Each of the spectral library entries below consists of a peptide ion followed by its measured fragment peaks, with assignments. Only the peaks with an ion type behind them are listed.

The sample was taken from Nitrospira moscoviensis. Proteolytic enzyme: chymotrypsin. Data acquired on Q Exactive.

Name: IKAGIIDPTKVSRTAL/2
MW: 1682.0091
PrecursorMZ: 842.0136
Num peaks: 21
242.150 155 int. AGI
242.187 141 b2
313.225 78 b3
327.204 44 int. PTK
355.235 69 int. AGII
370.247 143 b4
455.336 119 a5
483.331 116 b5
486.797 66 y9(2+)
547.320 80 y5
596.418 35 b6
646.390 67 y6
685.907 61 y13(2+)
711.440 102 b7
721.428 89 y14(2+)
954.564 42 y9-H2O
972.585 999 y9
1087.614 207 y10
1200.692 206 y11
1370.799 99 y13
1441.841 123 y14
P(correct): 99%

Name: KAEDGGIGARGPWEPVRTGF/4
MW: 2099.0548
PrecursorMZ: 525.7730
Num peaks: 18
159.092 130 immonium W
166.087 336 y1
169.134 198 int. PV-CO
197.129 103 int. PV
200.139 84 b2
338.693 230 y6(2+)
353.228 62 int. PVR
444.212 87 b4
480.261 154 y4
506.769 62 b11(2+)
540.243 71 b6-H2O
558.255 247 b6
579.325 212 y5
648.335 90 b13(2+)
676.380 999 y6
706.370 70 y13-H2O(2+)
715.371 144 y13(2+)
787.409 63 y7-H2O
P(correct): 99%

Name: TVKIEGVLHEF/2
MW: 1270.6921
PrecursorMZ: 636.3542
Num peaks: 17
102.056 146 immonium E
110.072 999 immonium H
120.081 262 immonium F
166.087 142 y1
173.129 890 a2
201.124 165 b2
251.151 132 int. LH
267.110 217 int. HE
277.119 214 y2-H2O
399.225 75 int. IEGV
432.188 352 y3
442.305 91 b4
545.273 78 y4
701.363 107 y6
830.402 118 y7
943.490 125 y8
1071.582 99 y9
P(correct): 99%